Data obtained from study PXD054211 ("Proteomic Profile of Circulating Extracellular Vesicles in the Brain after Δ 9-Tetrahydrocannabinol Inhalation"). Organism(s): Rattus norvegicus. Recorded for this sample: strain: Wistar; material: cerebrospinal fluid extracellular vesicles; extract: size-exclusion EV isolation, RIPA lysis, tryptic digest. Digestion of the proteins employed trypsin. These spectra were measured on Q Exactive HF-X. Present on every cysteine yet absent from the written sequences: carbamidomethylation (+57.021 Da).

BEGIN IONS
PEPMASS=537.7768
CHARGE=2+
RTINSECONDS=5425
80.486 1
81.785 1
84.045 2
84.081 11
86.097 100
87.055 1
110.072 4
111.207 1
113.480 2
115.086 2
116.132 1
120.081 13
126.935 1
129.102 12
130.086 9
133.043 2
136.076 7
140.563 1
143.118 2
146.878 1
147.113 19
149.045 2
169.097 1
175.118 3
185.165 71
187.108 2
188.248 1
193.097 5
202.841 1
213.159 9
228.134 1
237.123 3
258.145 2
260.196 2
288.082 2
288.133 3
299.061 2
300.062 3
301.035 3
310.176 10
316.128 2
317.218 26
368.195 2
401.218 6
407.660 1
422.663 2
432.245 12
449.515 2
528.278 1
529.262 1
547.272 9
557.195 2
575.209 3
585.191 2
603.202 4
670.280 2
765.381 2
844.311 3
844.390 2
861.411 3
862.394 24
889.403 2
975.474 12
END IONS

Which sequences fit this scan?
VIN[-17.0265]AFDDGLK (very likely, 90%)

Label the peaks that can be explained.
  84.081 imm(K-NH3)
  86.097 imm(L/I)
  120.081 imm(F)
  129.102 y1-H2O
  130.086 y1-NH3
  147.113 y1
  185.165 a2
  213.159 b2
  260.196 y2
  288.082 DDG internal
  310.176 b3
  316.128 N[-17.0265]AF internal
  317.218 y3
  432.245 y4
  528.278 b5
  529.262 precursor-NH3++
  547.272 y5
  765.381 y7
  844.390 y8-H2O
  862.394 y8
  975.474 y9